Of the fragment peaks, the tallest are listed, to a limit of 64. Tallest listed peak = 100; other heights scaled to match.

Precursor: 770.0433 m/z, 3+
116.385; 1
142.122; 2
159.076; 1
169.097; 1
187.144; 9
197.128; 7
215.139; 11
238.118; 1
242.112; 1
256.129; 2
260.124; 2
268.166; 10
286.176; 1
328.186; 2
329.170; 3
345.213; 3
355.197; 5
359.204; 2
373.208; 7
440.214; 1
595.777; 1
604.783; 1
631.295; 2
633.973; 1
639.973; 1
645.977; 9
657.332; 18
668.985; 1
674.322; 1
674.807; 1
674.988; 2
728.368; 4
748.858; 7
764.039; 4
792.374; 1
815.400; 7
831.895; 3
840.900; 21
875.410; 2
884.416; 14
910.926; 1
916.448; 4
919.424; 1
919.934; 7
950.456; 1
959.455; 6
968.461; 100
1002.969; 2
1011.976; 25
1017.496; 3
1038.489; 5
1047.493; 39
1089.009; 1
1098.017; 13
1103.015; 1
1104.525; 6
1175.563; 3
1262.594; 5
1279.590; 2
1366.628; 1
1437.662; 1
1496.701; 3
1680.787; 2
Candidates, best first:
- ITASPASPSPHSASTTSAPSNPSR (very strong)
PTMs: none
Formula: C95H154N30O37
Monoisotopic mass: 2307.1091 Da
Mass error: -0.5 ppm
Matched intensity: 92%
Cleavages seen: 18 of 23
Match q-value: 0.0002
Protein: Proteophosphoglycan ppg4 (AAT19DRAFT_11980, A0A2T0AEZ4)
Position in protein: 210-233
Protein's organism: Rhodotorula toruloides
Assignments: y_3+ +PSR (359.204) | y_6+ +PSN (657.332) | y_6++ (329.170) | y_7+ +A (728.368) | y_8+ +S (815.400) | y_9+ +T (916.448) | y_10+ +T (1017.496) | y_11+ +S (1104.525) | y_12+ +A (1175.563) | y_13+ +S (1262.594) | y_15+ +PH (1496.701) | y_15++ (748.858) | y_16++ +S (792.374) | y_17+ +P (1680.787) | y_17++ (840.900) | y_18++ +S (884.416) | y_19++ +A (919.934) | y_20++ +P (968.461) | y_21++ +S (1011.976) | y_21+++ (674.988) | y_22++ +A (1047.493) | y_23++ +T (1098.017) | b_2+ +IT (215.139) | b_3+ +A (286.176) | b_4+ +S (373.208) | y_17-H2O++ (831.895) | y_18-H2O++ (875.410) | y_19-H2O++ (910.926) | y_20-H2O++ (959.455) | y_21-H2O++ (1002.969) | y_22-H2O++ (1038.489) | y_23-H2O++ (1089.009) | b_2-H2O+ (197.128) | b_3-H2O+ (268.166) | b_4-H2O+ (355.197) | a_2+ (187.144) | a_4+ (345.213) | p-H2O+++ (764.039) | int. AS (159.076) | int. PA (169.097) | int. ASP-H2O (238.118) | int. TAS-H2O (242.112) | int. ASP (256.129) | int. TAS (260.124) | int. PASPS (440.214)

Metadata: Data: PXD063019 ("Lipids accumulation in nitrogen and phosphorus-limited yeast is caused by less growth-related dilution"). Species listed for the study: Yarrowia lipolytica and Rhodotorula toruloides. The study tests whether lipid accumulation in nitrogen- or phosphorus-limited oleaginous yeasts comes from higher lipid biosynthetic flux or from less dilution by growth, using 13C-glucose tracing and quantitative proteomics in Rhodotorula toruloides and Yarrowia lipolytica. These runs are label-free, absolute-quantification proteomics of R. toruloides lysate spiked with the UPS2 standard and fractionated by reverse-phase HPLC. Sample conditions: strain: IFO0880; material: cells; method: label-free data-dependent acquisition, Orbitrap Fusion Lumos. The peptides result from digestion with trypsin. Acquired with HCD fragmentation.